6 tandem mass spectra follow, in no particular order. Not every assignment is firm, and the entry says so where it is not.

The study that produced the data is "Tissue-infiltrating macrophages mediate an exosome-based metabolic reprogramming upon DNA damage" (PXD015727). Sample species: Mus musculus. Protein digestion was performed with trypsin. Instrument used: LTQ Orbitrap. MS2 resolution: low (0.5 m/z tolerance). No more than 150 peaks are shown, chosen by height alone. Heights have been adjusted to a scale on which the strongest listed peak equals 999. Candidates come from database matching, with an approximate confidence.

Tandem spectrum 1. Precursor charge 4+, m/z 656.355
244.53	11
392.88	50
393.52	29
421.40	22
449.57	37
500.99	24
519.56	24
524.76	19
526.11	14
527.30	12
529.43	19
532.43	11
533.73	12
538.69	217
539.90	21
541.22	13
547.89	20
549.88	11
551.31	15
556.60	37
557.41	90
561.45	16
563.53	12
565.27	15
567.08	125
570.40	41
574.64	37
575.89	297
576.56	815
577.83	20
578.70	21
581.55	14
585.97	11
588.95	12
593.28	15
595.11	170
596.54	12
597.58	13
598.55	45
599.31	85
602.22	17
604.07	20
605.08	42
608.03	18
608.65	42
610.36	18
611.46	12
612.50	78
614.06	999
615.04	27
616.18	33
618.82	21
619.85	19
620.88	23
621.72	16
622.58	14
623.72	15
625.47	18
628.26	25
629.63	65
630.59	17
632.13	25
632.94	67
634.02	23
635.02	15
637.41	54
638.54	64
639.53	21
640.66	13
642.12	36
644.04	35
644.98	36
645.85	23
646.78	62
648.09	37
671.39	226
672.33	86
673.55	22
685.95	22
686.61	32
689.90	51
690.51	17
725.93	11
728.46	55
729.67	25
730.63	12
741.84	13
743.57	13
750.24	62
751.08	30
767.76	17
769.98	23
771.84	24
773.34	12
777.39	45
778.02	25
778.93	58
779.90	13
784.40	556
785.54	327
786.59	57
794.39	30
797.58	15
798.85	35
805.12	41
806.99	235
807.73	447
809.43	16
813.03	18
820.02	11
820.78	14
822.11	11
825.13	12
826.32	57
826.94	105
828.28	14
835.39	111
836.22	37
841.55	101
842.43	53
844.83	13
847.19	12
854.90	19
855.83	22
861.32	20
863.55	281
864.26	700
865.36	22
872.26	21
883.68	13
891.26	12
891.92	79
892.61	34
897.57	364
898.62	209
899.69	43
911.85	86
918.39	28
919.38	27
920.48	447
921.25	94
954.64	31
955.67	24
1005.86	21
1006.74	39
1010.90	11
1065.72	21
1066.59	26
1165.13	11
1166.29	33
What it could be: {"(+57.02)-IKDAFERNPELQNLLLDDFFK": "55%", "IKD(+57.02)AFERNPELQNLLLDDFFK": "5%", "IKDAFERNPE(+57.02)LQNLLLDDFFK": "5%", "IKDAFE(+57.02)RNPELQNLLLDDFFK": "5%"}
Same sequence; the site is what is uncertain.
Ions assigned for the leading candidate:
* 538.69 = b13+++
* 614.06 = b15+++
* 671.39 = y5
* 672.33 = y5 M+1
* 784.40 = y6
* 785.54 = y6 M+1
* 806.99 = b13++
* 863.55 = b14++
* 897.57 = y7
* 898.62 = y7 M+1
* 920.48 = b15++

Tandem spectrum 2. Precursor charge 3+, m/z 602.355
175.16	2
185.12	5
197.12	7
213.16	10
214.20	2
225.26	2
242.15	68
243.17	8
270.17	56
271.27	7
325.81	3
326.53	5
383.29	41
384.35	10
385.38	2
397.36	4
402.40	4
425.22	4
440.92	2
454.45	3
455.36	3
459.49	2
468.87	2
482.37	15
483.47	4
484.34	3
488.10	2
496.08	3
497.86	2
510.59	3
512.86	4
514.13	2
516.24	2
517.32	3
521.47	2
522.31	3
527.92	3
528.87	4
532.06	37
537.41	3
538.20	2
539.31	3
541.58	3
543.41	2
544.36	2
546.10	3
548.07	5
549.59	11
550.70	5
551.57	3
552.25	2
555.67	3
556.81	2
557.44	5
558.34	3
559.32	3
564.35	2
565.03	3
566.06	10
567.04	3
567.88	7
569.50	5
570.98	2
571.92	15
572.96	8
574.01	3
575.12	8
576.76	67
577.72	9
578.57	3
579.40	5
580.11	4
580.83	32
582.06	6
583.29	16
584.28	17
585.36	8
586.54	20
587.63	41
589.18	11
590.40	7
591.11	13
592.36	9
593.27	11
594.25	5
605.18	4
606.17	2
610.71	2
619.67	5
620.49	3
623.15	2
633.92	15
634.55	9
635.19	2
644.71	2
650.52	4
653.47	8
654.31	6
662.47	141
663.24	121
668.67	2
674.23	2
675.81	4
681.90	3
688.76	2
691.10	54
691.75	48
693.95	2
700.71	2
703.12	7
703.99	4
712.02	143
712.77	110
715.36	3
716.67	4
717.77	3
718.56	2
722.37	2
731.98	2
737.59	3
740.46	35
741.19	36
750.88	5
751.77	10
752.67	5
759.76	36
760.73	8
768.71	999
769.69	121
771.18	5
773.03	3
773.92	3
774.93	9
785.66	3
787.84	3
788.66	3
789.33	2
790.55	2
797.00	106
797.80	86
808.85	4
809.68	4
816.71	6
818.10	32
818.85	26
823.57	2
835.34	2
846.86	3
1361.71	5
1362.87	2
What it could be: {"(+57.02)-LVLVGDGGTGKTTFVKR": "75%"}
Ions assigned:
* 242.15 = a2
* 270.17 = b2
* 383.29 = b3
* 384.35 = b3 M+1
* 576.76 = y11++
* 662.47 = y13++
* 712.02 = y14++
* 768.71 = y15++
* 818.10 = y16++

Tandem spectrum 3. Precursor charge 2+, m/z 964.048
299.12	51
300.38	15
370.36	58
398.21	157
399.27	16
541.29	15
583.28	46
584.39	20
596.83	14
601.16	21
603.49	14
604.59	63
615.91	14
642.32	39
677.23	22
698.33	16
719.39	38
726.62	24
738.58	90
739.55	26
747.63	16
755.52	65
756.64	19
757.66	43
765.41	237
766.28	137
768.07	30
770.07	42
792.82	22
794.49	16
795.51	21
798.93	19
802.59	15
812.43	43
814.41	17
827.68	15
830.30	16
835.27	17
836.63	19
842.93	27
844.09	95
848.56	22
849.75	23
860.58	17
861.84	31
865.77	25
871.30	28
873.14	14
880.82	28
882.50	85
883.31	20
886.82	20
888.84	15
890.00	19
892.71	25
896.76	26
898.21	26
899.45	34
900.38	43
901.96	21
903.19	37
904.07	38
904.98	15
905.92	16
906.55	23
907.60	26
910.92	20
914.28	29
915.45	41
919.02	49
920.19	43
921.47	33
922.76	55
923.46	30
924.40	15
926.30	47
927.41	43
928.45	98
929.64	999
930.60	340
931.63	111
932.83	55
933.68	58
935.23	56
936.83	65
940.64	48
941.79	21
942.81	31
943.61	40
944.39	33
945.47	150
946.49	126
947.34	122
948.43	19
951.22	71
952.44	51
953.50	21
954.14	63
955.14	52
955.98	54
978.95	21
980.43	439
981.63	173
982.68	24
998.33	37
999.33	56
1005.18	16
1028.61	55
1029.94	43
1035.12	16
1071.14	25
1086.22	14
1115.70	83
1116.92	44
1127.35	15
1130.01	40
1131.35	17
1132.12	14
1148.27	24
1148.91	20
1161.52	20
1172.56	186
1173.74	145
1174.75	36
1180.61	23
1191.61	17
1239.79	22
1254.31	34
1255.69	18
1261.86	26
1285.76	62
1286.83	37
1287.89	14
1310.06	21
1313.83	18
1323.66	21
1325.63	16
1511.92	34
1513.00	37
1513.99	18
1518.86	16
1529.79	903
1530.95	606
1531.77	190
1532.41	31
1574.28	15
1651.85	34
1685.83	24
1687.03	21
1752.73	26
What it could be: {"(+57.02)-LAGVPFLGSVPLDSQLTR": "70%"}
Ions assigned:
* 299.12 = b3
* 370.36 = a4
* 398.21 = b4
* 399.27 = b4 M+1
* 642.32 = b6
* 719.39 = y6
* 755.52 = b7
* 756.64 = b7 M+1
* 765.41 = y14++
* 812.43 = b8
* 882.50 = b9-NH3
* 883.31 = b9-NH3 M+1
* 899.45 = b9
* 929.64 = y8
* 930.60 = y8 M+1
* 980.43 = b10-H2O
* 1028.61 = y9
* 1115.70 = y10
* 1172.56 = y11
* 1173.74 = y11 M+1
* 1285.76 = y12
* 1286.83 = y12 M+1
* 1323.66 = b13
* 1511.92 = y14-H2O
* 1529.79 = y14
* 1530.95 = y14 M+1
* 1651.85 = b16
* 1685.83 = y16
* 1687.03 = y16 M+1

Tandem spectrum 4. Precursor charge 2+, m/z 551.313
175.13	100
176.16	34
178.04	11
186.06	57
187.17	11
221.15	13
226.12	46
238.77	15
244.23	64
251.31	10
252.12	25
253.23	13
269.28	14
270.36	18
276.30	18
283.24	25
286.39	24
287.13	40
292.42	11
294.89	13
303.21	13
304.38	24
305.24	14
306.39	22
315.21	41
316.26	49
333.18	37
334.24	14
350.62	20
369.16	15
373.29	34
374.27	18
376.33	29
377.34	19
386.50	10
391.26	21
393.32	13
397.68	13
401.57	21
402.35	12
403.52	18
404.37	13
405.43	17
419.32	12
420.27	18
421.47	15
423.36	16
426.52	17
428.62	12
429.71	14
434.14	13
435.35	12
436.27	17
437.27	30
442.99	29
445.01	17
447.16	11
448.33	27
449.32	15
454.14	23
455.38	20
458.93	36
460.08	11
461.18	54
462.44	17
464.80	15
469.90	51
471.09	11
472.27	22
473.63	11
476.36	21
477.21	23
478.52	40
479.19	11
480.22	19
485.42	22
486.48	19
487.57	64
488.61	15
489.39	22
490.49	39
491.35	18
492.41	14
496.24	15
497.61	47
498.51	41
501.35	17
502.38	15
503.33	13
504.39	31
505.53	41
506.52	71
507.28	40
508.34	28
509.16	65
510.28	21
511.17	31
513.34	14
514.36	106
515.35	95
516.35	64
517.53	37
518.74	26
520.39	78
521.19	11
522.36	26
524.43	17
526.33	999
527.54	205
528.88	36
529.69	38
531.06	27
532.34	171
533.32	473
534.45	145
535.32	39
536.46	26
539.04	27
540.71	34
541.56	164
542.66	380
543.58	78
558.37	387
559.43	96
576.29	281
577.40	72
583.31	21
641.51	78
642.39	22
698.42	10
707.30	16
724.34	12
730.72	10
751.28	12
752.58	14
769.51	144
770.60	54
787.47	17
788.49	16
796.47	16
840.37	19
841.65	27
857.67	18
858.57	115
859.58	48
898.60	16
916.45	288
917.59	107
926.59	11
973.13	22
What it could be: {"(+57.02)-KFKDPNAPK": "85%", "K(+57.02)FKDPNAPK": "5%"}
Same sequence; the site is what is uncertain.
Ions assigned for the leading candidate:
* 186.06 = b1
* 244.23 = y2
* 316.26 = b2-NH3
* 333.18 = b2
* 526.33 = y5
* 542.66 = parent-H2O++
* 558.37 = b4-H2O
* 576.29 = b4
* 577.40 = b4 M+1
* 641.51 = y6
* 642.39 = y6 M+1
* 769.51 = y7
* 770.60 = y7 M+1
* 858.57 = b7
* 859.58 = b7 M+1
* 916.45 = y8
* 917.59 = y8 M+1

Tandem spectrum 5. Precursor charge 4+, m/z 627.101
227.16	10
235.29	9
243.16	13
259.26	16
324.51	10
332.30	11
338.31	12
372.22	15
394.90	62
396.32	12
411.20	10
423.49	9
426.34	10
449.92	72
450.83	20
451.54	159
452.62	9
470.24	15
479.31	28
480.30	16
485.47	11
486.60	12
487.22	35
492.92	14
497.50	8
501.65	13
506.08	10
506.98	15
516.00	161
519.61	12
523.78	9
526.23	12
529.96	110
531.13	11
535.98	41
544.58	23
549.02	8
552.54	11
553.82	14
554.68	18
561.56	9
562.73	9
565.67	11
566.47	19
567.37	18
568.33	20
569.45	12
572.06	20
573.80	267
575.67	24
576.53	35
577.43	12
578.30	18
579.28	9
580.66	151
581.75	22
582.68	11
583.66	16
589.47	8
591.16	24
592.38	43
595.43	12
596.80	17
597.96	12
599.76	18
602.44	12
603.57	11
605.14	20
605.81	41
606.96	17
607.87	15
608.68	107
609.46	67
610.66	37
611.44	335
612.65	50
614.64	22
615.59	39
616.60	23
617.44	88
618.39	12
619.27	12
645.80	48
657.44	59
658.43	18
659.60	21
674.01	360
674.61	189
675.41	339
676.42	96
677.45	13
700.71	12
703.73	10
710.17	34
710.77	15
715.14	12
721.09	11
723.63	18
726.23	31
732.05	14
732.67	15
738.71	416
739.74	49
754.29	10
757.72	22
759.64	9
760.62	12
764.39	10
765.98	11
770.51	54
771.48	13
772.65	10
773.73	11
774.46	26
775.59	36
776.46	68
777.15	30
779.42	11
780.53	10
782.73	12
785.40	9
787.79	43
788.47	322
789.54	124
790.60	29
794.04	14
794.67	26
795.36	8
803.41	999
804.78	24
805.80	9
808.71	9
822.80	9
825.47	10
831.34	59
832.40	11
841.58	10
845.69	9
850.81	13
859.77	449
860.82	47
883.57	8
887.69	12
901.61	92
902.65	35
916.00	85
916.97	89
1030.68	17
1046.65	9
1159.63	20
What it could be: {"HPDEPVLLEEPVVLALAEKH(+57.02)GR": "55%", "HPDEPVLLEEPVVLALAE(+57.02)KHGR": "5%"}
Same sequence; the site is what is uncertain.
Ions assigned for the leading candidate:
* 394.90 = b7++
* 451.54 = b8++
* 479.31 = b4
* 516.00 = b9++
* 529.96 = y14-H2O+++
* 573.80 = y15+++
* 580.66 = b10++
* 611.44 = y16+++
* 657.44 = b6-H2O
* 658.43 = b6-H2O M+1
* 674.01 = y12++
* 675.41 = b6
* 676.42 = b6 M+1
* 738.71 = y13++
* 770.51 = b7-H2O
* 771.48 = b7-H2O M+1
* 788.47 = b7
* 789.54 = b7 M+1
* 803.41 = y14++
* 859.77 = y15++
* 901.61 = b8
* 902.65 = b8 M+1
* 916.00 = y16++

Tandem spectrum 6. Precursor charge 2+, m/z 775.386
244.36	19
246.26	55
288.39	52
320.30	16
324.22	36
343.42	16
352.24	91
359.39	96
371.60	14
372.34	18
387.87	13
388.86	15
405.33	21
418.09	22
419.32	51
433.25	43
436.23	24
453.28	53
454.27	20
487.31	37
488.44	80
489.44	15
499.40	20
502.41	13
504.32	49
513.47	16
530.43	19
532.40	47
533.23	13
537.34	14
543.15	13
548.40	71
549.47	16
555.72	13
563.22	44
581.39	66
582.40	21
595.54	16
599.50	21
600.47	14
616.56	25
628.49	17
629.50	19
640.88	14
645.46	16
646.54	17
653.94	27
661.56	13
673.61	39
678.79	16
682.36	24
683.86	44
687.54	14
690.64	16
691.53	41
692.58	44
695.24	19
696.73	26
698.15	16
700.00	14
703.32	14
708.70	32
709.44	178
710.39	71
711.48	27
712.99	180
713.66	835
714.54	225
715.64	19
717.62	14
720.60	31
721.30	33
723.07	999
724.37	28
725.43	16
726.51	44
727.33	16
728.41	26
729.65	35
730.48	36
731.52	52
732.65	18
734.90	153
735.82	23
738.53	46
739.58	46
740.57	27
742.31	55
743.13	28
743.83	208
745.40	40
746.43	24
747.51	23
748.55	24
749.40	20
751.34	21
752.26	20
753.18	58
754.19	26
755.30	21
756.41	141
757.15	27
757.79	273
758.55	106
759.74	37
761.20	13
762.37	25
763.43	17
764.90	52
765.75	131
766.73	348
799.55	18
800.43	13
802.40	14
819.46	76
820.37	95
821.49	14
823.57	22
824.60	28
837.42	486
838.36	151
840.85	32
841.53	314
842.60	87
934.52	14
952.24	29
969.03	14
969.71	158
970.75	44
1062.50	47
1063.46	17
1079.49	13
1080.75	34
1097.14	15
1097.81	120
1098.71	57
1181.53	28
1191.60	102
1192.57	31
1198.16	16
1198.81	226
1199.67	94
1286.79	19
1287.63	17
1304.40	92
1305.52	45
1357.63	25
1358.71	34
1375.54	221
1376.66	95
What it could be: {"(+57.02)-M(+15.99)FTQQQPQELAR": "85%"}
Ions assigned:
* 246.26 = y2
* 324.22 = a2
* 352.24 = b2
* 359.39 = y3
* 453.28 = b3
* 454.27 = b3 M+1
* 488.44 = y4
* 489.44 = y4 M+1
* 563.22 = b4-H2O
* 581.39 = b4
* 582.40 = b4 M+1
* 599.50 = y5-NH3
* 616.56 = y5
* 691.53 = b5-H2O
* 709.44 = b5
* 710.39 = b5 M+1
* 713.66 = y6
* 714.54 = y6 M+1
* 766.73 = parent-H2O++
* 819.46 = b6-H2O
* 820.37 = b6-NH3
* 821.49 = b6-NH3 M+1
* 823.57 = y7-H2O
* 824.60 = y7-NH3
* 837.42 = b6
* 838.36 = b6 M+1
* 841.53 = y7
* 842.60 = y7 M+1
* 969.71 = y8
* 970.75 = y8 M+1
* 1062.50 = b8
* 1063.46 = b8 M+1
* 1080.75 = y9-NH3
* 1097.81 = y9
* 1098.71 = y9 M+1
* 1191.60 = b9
* 1192.57 = b9 M+1
* 1198.81 = y10
* 1199.67 = y10 M+1
* 1357.63 = b11-H2O
* 1358.71 = b11-NH3
* 1375.54 = b11
* 1376.66 = b11 M+1